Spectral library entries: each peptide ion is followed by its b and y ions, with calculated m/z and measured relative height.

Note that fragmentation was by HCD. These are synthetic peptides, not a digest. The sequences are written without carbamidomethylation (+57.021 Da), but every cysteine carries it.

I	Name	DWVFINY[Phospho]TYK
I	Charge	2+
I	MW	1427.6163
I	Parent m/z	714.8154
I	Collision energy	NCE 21
Mass	Rel. Int.	Annotation
147.113	3.00	y1
302.114	74.02	b2
310.176	2.00	y2
401.182	47.00	b3
411.224	2.00	y3
514.728	2.00	y7++
548.250	15.00	b4
564.262	16.00	y8++
654.253	4.00	y4
657.302	3.00	y9++
661.334	7.00	b5
768.296	26.00	y5
775.377	1.00	b6
881.380	34.01	y6
1018.407	1.00	b7
1028.449	100.00	y7
1127.517	37.01	y8

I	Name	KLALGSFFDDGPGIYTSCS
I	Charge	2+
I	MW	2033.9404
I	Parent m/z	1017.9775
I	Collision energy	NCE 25
Mass	Rel. Int.	Annotation
242.186	4.84	b2
266.081	80.66	y2
313.223	9.68	b3
353.113	61.28	y3
426.307	16.13	b4
454.160	48.39	y4
483.329	4.84	b5
570.361	11.29	b6
617.224	100.00	y5
653.327	11.29	b13++
709.869	22.58	b14++
717.429	16.13	b7
730.308	6.45	y6
791.401	14.51	b15++
841.925	20.97	b16++
864.498	17.74	b8
884.382	27.42	y8
885.441	11.29	b17++
941.403	20.97	y9
965.456	16.13	b18++
979.525	17.74	b9
1056.430	6.45	y10
1094.552	27.42	b10
1151.573	19.36	b11
1171.457	4.84	y11
1305.647	11.29	b13
1318.526	3.23	y12
1418.731	50.00	b14
1581.795	11.29	b15
1682.842	3.23	b16

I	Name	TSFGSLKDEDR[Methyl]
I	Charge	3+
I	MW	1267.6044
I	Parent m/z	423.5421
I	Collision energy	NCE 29
Mass	Rel. Int.	Annotation
189.087	22.00	b2
189.135	31.01	y1
304.162	12.00	y2
338.667	18.01	y5++
395.209	11.00	y6++
433.204	21.00	y3
438.725	22.00	y7++
467.235	87.01	y8++
540.770	100.00	y9++
548.231	72.02	y4
584.286	66.02	y10++
676.326	47.00	y5
789.410	14.00	y6
876.442	11.00	y7
933.464	20.00	y8

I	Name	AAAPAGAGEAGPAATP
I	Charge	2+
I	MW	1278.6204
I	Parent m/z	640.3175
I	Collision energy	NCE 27
Mass	Rel. Int.	Annotation
116.071	100.00	y1
143.081	13.00	b2
214.119	20.00	b3
217.118	49.00	y2
288.155	1.00	y3
311.171	5.00	b4
382.208	9.00	b5
439.230	12.00	b6
456.245	3.00	y5
510.267	27.00	b7
513.267	3.00	y6
567.289	4.00	b8
584.304	1.00	y7
696.331	9.00	b9
767.368	10.00	b10
770.368	2.00	y9
824.390	15.00	b11
921.442	4.00	b12
992.480	13.00	b13
1063.517	23.00	b14
1066.516	4.00	y13
1164.564	22.00	b15

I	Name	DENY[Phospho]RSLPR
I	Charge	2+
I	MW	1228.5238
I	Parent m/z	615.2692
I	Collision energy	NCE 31
Mass	Rel. Int.	Annotation
175.119	25.00	y1
245.077	11.00	b2
272.172	100.00	y2
314.698	3.00	y5++
359.120	3.00	b3
385.256	12.00	y3
436.213	6.00	y6++
472.288	17.00	y4
493.234	43.99	y7++
557.756	97.02	y8++
602.149	4.00	b4
758.250	7.00	b5
845.283	9.00	b6
871.419	2.00	y6
958.367	54.00	b7
985.461	2.00	y7
1055.419	7.00	b8

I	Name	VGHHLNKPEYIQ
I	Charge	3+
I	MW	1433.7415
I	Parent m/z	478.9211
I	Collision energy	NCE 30
Mass	Rel. Int.	Annotation
147.076	100.00	y1
157.097	2.00	b2
260.160	9.00	y2
294.156	15.00	b3
329.675	1.00	b6++
393.722	4.00	b7++
431.215	13.00	b4
442.248	3.00	b8++
506.770	13.00	b9++
544.299	13.00	b5
571.304	7.00	y9++
588.301	70.02	b10++
639.833	2.00	y10++
644.844	31.01	b11++
649.319	2.00	y5
658.342	16.00	b6
668.344	5.00	y11++
777.414	1.00	y6
786.437	8.00	b7
891.457	1.00	y7
1004.541	2.00	y8
1012.532	3.00	b9
1175.596	3.00	b10